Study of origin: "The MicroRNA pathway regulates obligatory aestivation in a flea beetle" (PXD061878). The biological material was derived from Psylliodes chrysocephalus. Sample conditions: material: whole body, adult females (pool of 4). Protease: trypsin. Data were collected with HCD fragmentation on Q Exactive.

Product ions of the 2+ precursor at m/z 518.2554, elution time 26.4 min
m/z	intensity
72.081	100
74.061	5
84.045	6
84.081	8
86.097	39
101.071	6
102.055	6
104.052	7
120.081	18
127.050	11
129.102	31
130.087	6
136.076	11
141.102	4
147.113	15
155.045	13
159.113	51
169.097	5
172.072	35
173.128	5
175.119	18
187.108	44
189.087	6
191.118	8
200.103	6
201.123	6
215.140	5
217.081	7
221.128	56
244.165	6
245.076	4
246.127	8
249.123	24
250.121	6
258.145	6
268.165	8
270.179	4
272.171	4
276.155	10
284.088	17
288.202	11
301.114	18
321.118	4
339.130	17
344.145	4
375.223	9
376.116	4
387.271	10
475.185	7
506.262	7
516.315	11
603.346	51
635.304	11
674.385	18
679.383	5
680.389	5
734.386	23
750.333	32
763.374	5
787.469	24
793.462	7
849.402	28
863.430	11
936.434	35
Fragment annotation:
immonium V 72.081
immonium E-H2O 84.045
immonium K-NH3 84.081
immonium E 102.055
immonium M 104.052
y1-H2O 129.102
y1-NH3 130.087
y1 147.113
a2 159.113
b2-H2O 169.097
b2 187.108
y2-H2O 258.145
b3-H2O 268.165
y2 276.155
internal VDE 344.145
y3 375.223
internal DEM 376.116
internal VDEM 475.185
y4 506.262
y5 635.304
y6 750.333
y7 849.402
y8 936.434
Rank 1: VSVDEMVEK
Reliability: 0.99
Next best: none found
Chemical formula: C43H74N10O17S
Theoretical neutral mass: 1034.4954 Da
Error: +0.8 ppm
Cleavages seen: 8 of 8
Protein match: Elongation factor 1-beta (PSYICH_LOCUS2090, A0A9P0CE77)
Residues: 192-200
Protein's organism: Psylliodes chrysocephalus
Neutral mass: 1034.496 Da